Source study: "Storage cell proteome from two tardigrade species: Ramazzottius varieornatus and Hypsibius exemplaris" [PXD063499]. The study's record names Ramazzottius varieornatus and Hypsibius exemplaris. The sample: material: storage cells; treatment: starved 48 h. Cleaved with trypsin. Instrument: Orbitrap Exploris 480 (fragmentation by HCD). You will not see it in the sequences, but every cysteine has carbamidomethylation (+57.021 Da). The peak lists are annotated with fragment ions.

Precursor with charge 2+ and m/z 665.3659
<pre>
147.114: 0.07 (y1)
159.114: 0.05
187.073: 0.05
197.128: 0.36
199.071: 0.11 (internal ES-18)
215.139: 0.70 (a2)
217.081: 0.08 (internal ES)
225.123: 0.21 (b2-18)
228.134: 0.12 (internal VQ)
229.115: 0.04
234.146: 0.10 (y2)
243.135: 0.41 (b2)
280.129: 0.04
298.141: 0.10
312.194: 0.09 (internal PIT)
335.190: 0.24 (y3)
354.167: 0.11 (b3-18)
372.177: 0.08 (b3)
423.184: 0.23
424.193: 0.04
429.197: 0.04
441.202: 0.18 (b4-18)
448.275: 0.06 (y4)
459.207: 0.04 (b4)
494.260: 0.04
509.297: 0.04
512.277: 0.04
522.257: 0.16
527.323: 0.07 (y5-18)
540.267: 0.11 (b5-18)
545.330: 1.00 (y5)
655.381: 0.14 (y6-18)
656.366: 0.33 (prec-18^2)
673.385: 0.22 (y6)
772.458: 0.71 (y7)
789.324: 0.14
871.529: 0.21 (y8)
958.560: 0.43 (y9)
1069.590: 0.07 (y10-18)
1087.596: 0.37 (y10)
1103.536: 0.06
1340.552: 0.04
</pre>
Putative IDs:
  ELESVVQPITSK	high
Calculated monoisotopic mass: 1328.7187 Da; Precursor mass error: -1.1 ppm; Backbone bonds with an ion: 10 of 11; Order not fixed by the main ion series: E1-L2